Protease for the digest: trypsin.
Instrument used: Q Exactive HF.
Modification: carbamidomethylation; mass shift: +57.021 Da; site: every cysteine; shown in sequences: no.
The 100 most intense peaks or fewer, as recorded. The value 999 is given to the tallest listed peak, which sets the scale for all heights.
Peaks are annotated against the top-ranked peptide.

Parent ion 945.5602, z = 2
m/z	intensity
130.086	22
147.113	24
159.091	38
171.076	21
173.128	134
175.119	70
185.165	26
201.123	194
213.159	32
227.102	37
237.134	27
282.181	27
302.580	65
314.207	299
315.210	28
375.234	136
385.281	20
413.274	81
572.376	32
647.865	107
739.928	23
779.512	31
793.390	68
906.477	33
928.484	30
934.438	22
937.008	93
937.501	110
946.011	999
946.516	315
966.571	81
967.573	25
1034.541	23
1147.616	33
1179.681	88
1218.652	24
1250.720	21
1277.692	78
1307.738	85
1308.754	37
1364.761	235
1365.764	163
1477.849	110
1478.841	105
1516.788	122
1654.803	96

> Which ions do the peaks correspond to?
y1 (147.113), y5 (572.376), y9 (966.571), y12 (1179.681), y13 (1250.720), y14 (1307.738), y15 (1364.761), y16 (1477.849), b2 (201.123), b3 (314.207), b4 (413.274), y1-17 (130.086), a2 (173.128), a4 (385.281), internal LV-28 (185.165), internal LV (213.159), internal HV (237.134), b3 M+1 (315.210), y9 M+1 (967.573), y15 M+1 (1365.764), y16 M+1 (1478.841)

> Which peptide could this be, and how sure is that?
1. SILVLGGAGGVGTHVIQLAK | 0.99

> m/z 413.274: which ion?
Peak at m/z 413.274, assigned b4: the first 4 residues (SILV), charge 1+.

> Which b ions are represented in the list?
b2, b3 and b4.

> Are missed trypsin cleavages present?
Count: 0.